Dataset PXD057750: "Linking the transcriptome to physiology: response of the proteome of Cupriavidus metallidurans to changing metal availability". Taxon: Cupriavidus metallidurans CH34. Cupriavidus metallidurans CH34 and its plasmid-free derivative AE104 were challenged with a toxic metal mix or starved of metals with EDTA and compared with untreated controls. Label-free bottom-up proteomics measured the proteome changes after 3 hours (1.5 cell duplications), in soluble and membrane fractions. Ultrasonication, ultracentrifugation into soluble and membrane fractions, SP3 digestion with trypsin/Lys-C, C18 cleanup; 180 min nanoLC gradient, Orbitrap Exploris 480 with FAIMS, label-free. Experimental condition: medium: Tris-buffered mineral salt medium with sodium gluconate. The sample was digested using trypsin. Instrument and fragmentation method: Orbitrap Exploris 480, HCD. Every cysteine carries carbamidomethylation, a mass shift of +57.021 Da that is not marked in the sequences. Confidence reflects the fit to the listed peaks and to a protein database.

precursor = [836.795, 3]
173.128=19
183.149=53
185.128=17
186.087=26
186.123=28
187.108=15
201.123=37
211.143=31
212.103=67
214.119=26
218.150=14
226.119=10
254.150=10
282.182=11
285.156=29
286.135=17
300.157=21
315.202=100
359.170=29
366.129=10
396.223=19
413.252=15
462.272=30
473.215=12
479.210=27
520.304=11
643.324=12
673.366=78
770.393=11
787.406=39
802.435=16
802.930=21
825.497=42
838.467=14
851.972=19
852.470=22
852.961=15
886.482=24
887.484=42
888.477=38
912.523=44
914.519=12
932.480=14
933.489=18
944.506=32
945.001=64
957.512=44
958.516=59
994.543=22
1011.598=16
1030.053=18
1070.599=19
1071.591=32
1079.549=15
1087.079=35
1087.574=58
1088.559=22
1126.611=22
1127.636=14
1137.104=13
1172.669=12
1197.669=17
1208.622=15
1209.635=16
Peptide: LGELASVDLAAVTAADVSPQAIALGR (60%)
Observed mass: 2507.363 Da
Peak annotations: 825.50 -> y8, 413.25 -> y8²⁺, 912.52 -> y9, 1011.60 -> y10, 1197.67 -> y12, 300.16 -> b3